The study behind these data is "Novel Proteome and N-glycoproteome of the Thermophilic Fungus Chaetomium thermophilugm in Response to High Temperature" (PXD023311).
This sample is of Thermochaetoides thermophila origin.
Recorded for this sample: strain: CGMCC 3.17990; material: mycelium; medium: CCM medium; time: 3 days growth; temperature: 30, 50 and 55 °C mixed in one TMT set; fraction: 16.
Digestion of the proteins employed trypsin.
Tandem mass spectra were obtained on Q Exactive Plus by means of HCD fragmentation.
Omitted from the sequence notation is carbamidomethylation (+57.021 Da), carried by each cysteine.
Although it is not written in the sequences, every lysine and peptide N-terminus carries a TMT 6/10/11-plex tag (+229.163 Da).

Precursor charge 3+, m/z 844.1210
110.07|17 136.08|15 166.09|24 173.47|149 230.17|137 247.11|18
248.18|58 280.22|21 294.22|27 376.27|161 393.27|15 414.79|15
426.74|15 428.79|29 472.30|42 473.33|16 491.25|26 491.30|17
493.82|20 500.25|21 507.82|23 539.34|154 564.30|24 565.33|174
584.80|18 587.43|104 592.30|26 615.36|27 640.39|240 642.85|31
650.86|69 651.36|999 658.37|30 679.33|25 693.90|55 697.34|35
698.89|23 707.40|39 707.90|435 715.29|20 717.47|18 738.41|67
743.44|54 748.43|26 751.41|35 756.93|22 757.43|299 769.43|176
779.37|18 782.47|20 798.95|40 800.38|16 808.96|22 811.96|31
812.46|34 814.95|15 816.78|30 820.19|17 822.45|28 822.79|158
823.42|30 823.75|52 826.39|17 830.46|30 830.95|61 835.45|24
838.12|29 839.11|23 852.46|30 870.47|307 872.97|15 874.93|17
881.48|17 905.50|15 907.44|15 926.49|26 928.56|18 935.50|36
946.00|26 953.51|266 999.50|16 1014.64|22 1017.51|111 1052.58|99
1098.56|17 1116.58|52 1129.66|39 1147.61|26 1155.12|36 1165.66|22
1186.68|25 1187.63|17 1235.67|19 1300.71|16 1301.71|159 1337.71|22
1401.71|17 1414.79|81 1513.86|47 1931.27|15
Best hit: KPTASADGDIVM(ox)TETYK, 90%
Modified residues: oxidation on M12 | Calculated mass: 2529.3605 Da | Error: -7.6 ppm | Explained intensity: 75% | Protein: Ubiquitin carboxyl-terminal hydrolase (CTHT_0011600, G0S0X7) | Organism: Chaetomium thermophilum | Observed mass: 2529.341 Da
Ion assignments: y1 376.27; y2 539.34; y3 640.39; y4 769.43; y5 870.47; y6 1017.51; y7 1116.58; y10 1401.71; b1 587.43; b1(2+) 294.22; b3(2+) 393.27; b4(2+) 428.79; b5(2+) 472.30; b6 1014.64; b6(2+) 507.82; b7 1129.66; b7(2+) 565.33; b8 1186.68; b9 1301.71; b9(2+) 651.36; b10 1414.79; b10(2+) 707.90; b11 1513.86; b11(2+) 757.43; b12(2+) 830.95; b13(2+) 881.48; b14(2+) 946.00; y4-H2O 751.41; y5-H2O 852.46; y5-H2O(2+) 426.74; y6-CH4SO 953.51; y6-H2O 999.50; y6-H2O(2+) 500.25; y7-CH4SO 1052.58; y7-H2O 1098.56; y8-CH4SO 1165.66; y10-CH4SO 1337.71; b10-H2O(2+) 698.89; b11-H2O(2+) 748.43; b13-NH3(2+) 872.97; prec-CH4SO(3+) 822.79; prec-H2O(3+) 838.12; internal-VM(ox) 247.11; imm(Y) 136.08; whole tag 230.17